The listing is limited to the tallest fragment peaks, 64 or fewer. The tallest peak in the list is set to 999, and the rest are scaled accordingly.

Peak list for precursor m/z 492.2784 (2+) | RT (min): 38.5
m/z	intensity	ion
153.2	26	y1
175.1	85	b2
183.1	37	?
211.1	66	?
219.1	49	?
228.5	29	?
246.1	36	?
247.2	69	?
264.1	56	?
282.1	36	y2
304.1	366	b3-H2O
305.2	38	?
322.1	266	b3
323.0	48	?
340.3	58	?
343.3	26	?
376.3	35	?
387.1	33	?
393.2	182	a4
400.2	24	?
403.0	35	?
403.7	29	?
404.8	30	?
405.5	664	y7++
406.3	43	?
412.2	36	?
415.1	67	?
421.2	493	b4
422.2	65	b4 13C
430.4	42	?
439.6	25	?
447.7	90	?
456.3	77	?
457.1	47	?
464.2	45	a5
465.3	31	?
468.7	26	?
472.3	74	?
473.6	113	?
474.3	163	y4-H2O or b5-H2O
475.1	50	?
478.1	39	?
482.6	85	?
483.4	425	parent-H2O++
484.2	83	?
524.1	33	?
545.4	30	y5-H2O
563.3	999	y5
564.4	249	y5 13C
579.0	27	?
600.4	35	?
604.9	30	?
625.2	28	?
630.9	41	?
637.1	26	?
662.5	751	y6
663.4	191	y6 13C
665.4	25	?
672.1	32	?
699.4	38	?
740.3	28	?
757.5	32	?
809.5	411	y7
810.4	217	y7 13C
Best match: SSFVAPLEK[+6.0201]
Match confidence: 99%
Molecular formula: C39[13C]6H72N10O14
Theoretical neutral mass: 982.5431 Da
Intensity explained: 74%
Cleavages seen: 5 of 8
Protein match: Pigment epithelium-derived factor (Serpinf1, P97298)
Position in protein: 151-159
Precursor neutral mass: 982.542 Da
Order not fixed by the main ion series: A5-L7

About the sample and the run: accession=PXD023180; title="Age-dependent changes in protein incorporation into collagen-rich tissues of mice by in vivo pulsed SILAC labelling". The sample was taken from Mus musculus. Sample details: treatment: pulsed SILAC heavy lysine diet. enzyme=trypsin. Precursors were fragmented using CID. The fragment scans are low resolution (about ±0.5 m/z).